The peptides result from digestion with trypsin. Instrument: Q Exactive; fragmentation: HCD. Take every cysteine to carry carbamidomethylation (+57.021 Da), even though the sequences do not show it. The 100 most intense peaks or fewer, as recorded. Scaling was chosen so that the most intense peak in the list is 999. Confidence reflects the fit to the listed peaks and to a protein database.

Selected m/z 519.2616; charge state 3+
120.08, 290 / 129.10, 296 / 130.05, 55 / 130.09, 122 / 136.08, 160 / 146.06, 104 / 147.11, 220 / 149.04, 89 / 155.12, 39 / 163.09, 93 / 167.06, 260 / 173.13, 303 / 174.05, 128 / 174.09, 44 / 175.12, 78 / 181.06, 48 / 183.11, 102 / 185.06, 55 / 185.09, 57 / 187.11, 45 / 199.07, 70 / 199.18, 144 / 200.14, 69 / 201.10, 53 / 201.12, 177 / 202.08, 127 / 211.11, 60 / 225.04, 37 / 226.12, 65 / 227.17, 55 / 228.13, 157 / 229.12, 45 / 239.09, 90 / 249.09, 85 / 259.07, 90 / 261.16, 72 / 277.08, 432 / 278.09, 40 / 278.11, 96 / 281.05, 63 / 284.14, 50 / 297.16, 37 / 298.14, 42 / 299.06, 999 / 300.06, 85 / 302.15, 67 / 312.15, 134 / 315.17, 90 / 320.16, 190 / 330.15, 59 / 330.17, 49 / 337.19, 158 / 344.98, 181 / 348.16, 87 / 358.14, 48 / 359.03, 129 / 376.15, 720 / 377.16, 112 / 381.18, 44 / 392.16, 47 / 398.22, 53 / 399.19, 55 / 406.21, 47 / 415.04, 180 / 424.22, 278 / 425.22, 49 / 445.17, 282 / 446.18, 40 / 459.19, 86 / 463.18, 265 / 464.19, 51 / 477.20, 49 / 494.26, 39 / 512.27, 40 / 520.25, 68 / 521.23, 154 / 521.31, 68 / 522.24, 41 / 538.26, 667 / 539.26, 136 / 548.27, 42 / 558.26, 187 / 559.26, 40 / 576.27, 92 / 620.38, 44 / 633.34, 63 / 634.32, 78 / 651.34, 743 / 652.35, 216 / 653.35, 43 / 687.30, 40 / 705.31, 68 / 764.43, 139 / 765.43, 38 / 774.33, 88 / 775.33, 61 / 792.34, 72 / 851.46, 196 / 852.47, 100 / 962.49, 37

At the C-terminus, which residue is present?
Lysine, symbol K.

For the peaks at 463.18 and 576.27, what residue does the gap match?
gap=113.09; residue=leucine or isoleucine (L/I); residue mass=113.08

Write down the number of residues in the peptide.
The peptide has 13 residues.

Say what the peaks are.
- y1-H2O, 129.10
- y1-NH3, 130.09
- y1, 147.11
- int SI-CO, 173.13
- int NS-CO, 174.09
- int SI-H2O, 183.11
- int VS, 187.11
- int LL-CO, 199.18
- int LN-CO, 200.14
- int SI, 201.12
- int NS, 202.08
- int EV-H2O, 211.11
- int LL, 227.17
- int LN, 228.13
- int EV, 229.12
- a2, 249.09
- b2-H2O, 259.07
- b2, 277.08
- b2 isotope, 278.09
- int SW[+3.9949], 278.11
- int LNS-H2O, 297.16
- b3-CH4SO, 312.15
- int LNS, 315.17
- y2-NH3, 320.16
- int SIE, 330.17
- y2, 337.19
- a3, 348.16
- b3-H2O, 358.14
- b3, 376.15
- b3 isotope, 377.16
- int NSW[+3.9949], 392.16
- b4-CH4SO, 399.19
- y3-H2O, 406.21
- y3, 424.22
- y3 isotope, 425.22
- b4-H2O, 445.17
- b4-H2O isotope, 446.18
- b4, 463.18
- b4 isotope, 464.19
- b5-CH4SO, 512.27
- y4-H2O, 520.25
- y4-NH3, 521.23
- y4-NH3 isotope, 522.24
- y4, 538.26
- y4 isotope, 539.26
- a5, 548.27
- b5-H2O, 558.26
- b5-H2O isotope, 559.26
- b5, 576.27
- y5-H2O, 633.34
- y5-NH3, 634.32
- y5, 651.34
- y5 isotope, 652.35
- y5 2nd isotope, 653.35
- b6-H2O, 687.30
- b6, 705.31
- y6, 764.43
- y6 isotope, 765.43
- b7-H2O, 774.33
- b7-H2O isotope, 775.33
- b7, 792.34
- y7, 851.46
- y7 isotope, 852.47
- y8-H2O, 962.49

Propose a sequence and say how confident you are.
M[+15.9949]EVSIESLLNSW[+3.9949]K (high, 90%)

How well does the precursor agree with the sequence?
By calculation the m/z is 519.2606, which means an error of +1.9 ppm.

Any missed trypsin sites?
Zero missed sites.

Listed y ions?
y1, y2, y3, y4, y5, y6 and y7.